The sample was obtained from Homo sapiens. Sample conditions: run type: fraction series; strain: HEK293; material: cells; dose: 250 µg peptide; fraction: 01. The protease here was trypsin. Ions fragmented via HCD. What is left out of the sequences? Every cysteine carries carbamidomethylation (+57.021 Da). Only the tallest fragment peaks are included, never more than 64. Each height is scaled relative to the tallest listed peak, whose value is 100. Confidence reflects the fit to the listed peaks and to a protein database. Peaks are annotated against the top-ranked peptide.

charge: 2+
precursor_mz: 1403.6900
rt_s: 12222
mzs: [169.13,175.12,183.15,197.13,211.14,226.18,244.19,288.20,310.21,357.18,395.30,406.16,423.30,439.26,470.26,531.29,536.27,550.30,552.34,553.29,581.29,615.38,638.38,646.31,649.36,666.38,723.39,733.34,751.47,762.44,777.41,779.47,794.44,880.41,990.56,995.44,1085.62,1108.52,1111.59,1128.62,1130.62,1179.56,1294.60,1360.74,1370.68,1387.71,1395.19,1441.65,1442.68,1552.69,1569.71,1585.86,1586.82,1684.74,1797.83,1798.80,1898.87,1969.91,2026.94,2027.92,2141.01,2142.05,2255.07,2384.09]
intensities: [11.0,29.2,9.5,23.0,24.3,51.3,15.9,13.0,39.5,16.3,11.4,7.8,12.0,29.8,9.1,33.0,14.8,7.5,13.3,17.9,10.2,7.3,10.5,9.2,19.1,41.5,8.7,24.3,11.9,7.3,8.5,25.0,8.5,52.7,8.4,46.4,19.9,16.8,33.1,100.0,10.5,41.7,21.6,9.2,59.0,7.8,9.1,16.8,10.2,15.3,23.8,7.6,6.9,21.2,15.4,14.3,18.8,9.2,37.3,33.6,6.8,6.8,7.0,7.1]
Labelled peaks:
- y1+, 175.12
- y2+, 288.20
- y4+, 531.29
- y5+, 646.31
- y6+, 733.34
- y7+, 880.41
- y8+, 995.44
- y9+, 1108.52
- y10+, 1179.56
- y11+, 1294.60
- y12+, 1441.65
- y13+, 1569.71
- y14+, 1684.74
- y15+, 1797.83
- y16+, 1898.87
- y17+, 1969.91
- y18+, 2026.94
- b2+, 211.14
- b3+, 310.21
- b4+, 423.30
- b5+, 552.34
- b6+, 666.38
- b7+, 779.47
- y13-NH3+, 1552.69
- b6-NH3+, 649.36
- b7-NH3+, 762.44
- b10-H2O+, 990.56
- a2+, 183.15
- a4+, 395.30
- a6+, 638.38
- a7+, 751.47
- PV-CO internal, 169.13
- PV internal, 197.13
- IEN internal, 357.18
- PVIE internal, 439.26
- IENL internal, 470.26
Peptide matches: {"IPVIENLGATLDQFDAIDFSDNEIR selected as M+1": "90%"}
Mods: none
Theoretical neutral mass: 2804.3869 Da